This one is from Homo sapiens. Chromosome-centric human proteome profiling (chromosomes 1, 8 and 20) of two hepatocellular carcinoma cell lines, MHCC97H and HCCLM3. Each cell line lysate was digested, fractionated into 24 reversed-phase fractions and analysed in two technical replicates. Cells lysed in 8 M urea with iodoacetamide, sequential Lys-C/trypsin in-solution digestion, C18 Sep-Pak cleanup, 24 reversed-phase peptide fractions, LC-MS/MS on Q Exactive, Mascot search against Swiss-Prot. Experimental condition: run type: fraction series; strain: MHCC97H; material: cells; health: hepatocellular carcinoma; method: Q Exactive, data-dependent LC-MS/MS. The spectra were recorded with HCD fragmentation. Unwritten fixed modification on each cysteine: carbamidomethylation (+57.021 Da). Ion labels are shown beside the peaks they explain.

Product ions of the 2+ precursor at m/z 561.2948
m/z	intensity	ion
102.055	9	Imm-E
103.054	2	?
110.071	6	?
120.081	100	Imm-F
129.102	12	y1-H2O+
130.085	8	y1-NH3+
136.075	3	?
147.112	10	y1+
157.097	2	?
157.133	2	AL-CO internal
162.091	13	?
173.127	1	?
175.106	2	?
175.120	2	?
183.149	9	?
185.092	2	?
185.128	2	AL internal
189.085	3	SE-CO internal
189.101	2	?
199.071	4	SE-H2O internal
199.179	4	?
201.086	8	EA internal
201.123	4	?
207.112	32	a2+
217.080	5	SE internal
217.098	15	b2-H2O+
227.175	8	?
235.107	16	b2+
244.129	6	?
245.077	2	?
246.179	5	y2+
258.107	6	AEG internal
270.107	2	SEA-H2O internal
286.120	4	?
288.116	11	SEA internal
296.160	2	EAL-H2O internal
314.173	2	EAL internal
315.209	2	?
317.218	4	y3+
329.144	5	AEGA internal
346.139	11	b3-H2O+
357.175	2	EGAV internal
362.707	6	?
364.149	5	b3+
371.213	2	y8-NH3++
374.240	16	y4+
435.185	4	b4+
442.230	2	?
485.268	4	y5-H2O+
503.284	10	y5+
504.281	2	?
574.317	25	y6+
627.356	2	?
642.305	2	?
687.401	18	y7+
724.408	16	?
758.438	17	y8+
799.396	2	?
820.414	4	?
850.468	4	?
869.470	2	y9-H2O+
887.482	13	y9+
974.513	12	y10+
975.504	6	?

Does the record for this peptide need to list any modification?
Nope.

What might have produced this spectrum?
FSEALAEGAVK - 0.99

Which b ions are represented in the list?
b2, b3 and b4.